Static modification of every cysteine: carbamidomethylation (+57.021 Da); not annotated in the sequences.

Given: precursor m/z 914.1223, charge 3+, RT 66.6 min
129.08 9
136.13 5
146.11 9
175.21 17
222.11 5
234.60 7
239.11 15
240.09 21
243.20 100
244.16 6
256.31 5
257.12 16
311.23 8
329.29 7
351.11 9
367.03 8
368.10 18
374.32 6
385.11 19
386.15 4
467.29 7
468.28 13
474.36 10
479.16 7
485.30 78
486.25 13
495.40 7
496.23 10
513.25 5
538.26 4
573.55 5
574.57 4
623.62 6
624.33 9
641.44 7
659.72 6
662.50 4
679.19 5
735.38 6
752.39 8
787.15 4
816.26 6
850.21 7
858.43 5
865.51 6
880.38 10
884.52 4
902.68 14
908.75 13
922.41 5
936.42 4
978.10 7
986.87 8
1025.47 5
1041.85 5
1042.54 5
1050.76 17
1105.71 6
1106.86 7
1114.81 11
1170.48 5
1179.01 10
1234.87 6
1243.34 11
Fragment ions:
- 175.21: y_1 +R
- 485.30: y_4 +PGR
- 243.20: y_4++
- 374.32: y_6++ +FD
- 474.36: y_8++ +SI
- 538.26: y_9++ +Q
- 858.43: y_14++
- 922.41: y_15++ +Q
- 1050.76: y_17++ +QQ
- 1114.81: y_18++ +Q
- 1179.01: y_19++ +Q
- 257.12: b_2 +QQ
- 129.08: b_2++
- 385.11: b_3 +Q
- 513.25: b_4 +Q
- 1025.47: b_8
- 467.29: y_4-H2O
- 468.28: y_4-NH3
- 239.11: b_2-H2O
- 240.09: b_2-NH3
- 368.10: b_3-NH3
- 496.23: b_4-NH3
- 624.33: b_5-NH3
- 752.39: b_6-NH3
- 880.38: b_7-NH3
- 386.15: b_3 iso1
- 486.25: y_4 iso1
Proposed peptides:
* QQQQQQQQQQQQQQSIFDPGRR (high)
PTMs: none | Formula: C111H178N42O40 | Theoretical neutral mass: 2739.3185 Da | Error: +9.7 ppm | Backbone bonds with an ion: 11 of 21 | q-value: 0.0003 | Neutral mass: 2739.345 Da | Residues the ladder does not order: S15-I16, F17-D18, P19-R21

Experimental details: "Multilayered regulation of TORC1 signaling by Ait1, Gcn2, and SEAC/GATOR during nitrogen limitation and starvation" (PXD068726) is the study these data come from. The sample derives from Saccharomyces cerevisiae. The study examines how the TORC1 regulators Ait1, Gcn2 and SEAC/GATOR tune TORC1 signalling in budding yeast as cells shift from glutamine to proline medium and then to complete nitrogen starvation. Phosphoproteomics, with total protein measured from the enrichment flow-through, is compared across mutant strains and nitrogen conditions. The protein sample was treated with trypsin for digestion. The instrument was Orbitrap Fusion Lumos. The fragment scans are low resolution (about ±0.5 m/z).